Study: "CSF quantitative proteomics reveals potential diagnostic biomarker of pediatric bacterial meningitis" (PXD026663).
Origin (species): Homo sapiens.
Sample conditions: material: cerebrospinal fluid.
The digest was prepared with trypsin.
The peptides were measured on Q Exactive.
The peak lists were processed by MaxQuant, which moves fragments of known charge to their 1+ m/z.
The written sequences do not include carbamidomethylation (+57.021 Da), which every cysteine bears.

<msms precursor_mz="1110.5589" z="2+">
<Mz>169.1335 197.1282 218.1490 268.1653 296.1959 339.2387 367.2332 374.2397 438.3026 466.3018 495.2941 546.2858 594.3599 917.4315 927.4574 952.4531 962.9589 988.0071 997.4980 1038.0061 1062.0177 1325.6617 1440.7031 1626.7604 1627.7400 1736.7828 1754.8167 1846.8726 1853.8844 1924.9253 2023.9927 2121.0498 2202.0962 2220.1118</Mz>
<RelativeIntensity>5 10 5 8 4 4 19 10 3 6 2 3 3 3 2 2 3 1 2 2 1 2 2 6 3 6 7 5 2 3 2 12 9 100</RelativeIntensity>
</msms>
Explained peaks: 218.1490 (y2), 374.2397 (y4), 997.4980 (y10), 1325.6617 (y13), 1440.7031 (y14), 1626.7604 (y16), 1754.8167 (y17), 1853.8844 (y18), 927.4574 (y18^2), 1924.9253 (y19), 962.9589 (y19^2), 2023.9927 (y20), 2121.0498 (y21), 197.1282 (b2), 296.1959 (b3), 367.2332 (b4), 466.3018 (b5), 594.3599 (b6), 1846.8726 (b18), 169.1335 (a2), 339.2387 (a4), 2220.1118 (prec), 268.1653 (internal PVA), 495.2941 (internal PVAVQ)
ID: VPVAVQGEDTVQSLTQGDGVAK with a sodium ion in place of a proton (+21.982 Da); the site is not settled (0.90)
Protein: Complement C3 (C3, P01024); Protein positions: 387-408; Taxon: Homo sapiens